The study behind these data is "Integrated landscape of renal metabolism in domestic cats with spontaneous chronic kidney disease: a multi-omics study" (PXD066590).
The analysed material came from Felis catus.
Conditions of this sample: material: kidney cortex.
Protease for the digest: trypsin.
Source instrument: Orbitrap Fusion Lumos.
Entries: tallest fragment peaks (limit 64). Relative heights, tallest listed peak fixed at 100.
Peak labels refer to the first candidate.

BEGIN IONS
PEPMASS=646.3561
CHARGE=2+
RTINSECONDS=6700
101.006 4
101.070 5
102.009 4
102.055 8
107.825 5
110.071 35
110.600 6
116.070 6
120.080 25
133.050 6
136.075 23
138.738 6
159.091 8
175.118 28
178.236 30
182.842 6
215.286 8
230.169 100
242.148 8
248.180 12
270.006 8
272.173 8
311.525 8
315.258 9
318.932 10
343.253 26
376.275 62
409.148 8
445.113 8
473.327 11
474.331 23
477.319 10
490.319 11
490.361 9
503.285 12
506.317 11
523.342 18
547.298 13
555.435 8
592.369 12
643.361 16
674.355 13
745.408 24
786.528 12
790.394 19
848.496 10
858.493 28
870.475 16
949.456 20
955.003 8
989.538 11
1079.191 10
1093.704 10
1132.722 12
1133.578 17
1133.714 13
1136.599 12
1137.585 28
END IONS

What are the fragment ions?
175.118: y1+ +R; 547.298: y4+ +IMQ; 949.456: y7+ +C(cam)LE; 343.253: b1+ +(tmt)-I; 503.285: b2+ +C(cam); 745.408: b4+ +LE; 858.493: b5+ +I; 989.538: b6+ +M; 315.258: a1+; 101.070: imm(Q); 102.055: imm(E); 230.169: tag ion

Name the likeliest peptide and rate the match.
(tmt)-IC(cam)LEIMQR (very strong)

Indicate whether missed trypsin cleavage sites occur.
Count: 0.

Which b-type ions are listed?
b1, b2, b4, b5 and b6.